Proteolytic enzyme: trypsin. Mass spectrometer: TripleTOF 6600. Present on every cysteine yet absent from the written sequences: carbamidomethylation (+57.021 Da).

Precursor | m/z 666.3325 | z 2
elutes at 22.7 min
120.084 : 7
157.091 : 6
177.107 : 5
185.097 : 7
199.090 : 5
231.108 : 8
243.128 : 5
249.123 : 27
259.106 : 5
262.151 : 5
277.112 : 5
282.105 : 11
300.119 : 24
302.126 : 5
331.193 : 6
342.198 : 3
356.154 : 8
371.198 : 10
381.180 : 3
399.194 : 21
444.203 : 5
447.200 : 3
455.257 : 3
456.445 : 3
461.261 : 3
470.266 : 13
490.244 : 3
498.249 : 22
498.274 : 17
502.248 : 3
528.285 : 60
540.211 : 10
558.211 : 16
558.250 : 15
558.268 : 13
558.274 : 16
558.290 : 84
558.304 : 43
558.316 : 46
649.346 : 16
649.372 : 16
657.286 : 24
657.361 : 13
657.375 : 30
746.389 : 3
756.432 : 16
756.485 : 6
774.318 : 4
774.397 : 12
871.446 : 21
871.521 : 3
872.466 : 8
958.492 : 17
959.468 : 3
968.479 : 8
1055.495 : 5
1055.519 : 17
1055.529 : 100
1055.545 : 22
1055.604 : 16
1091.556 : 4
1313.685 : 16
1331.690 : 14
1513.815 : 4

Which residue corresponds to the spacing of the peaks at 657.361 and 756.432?
It works out to 99.071, which fits valine (V) (residue mass 99.068).

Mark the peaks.
262.15: y_2 +SR
558.30: y_5 +PAQ
657.36: y_6 +V
756.43: y_7 +V
958.49: y_9 +SD
1055.55: y_10 +P
528.29: y_10++
259.11: b_2-H2O
356.15: b_3-H2O
558.21: b_5-H2O
657.29: b_6-H2O
249.12: a_2
282.11: internal PSD-H2O
300.12: internal PSD
120.08: Imm-F

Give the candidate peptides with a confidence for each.
EFPSDVVPAQSR - 99%

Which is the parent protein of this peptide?
Uncharacterized protein (T265_01684, A0A074ZYW3), residues 660 to 671.

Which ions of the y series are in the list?
y2, y5, y6, y7, y9 and y10.

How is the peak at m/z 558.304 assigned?
m/z 558.304 is y_5: the last 5 residues (PAQSR), charge 1+.